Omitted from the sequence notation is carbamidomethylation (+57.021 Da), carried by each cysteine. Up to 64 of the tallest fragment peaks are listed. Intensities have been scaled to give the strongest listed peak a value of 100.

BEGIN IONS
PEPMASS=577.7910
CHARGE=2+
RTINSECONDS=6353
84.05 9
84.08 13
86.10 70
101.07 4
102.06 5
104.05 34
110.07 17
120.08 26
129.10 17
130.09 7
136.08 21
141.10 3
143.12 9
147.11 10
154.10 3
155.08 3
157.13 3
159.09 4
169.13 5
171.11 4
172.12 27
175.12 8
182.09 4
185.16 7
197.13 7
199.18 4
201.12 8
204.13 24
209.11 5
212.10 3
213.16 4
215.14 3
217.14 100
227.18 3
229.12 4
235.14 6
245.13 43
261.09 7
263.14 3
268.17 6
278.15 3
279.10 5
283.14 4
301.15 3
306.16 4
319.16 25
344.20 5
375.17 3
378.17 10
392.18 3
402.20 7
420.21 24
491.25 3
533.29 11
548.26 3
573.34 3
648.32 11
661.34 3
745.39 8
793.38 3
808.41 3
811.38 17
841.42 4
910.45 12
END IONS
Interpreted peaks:
147.11: y1 +K
204.13: y2 +G
319.16: y3 +N(deam)
420.21: y4 +T
533.29: y5 +I
648.32: y6 +D
811.38: y7 +Y
910.45: y8 +V
245.13: b2 +ML
344.20: b3 +V
129.10: y1-18
130.09: y1-17
301.15: y3-18
402.20: y4-18
793.38: y7-18
217.14: a2
185.16: internal LV-28
197.13: internal IT-18
201.12: internal DI-28
213.16: internal LV
215.14: internal IT
229.12: internal DI
235.14: internal VY-28
263.14: internal VY
279.10: internal YD
378.17: internal VYD
392.18: internal YDI
491.25: internal LVYD
84.08: imm K-17
86.10: imm L/I
104.05: imm M
136.08: imm Y
Match: MLVYDITN(deam)GK - almost certain
PTMs: deamidation on N8; Share of listed intensity explained: 72%; Bonds covered: 8 of 9; Taxon: Homo sapiens

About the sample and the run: Species: Homo sapiens. Tandem mass spectra were obtained by HCD.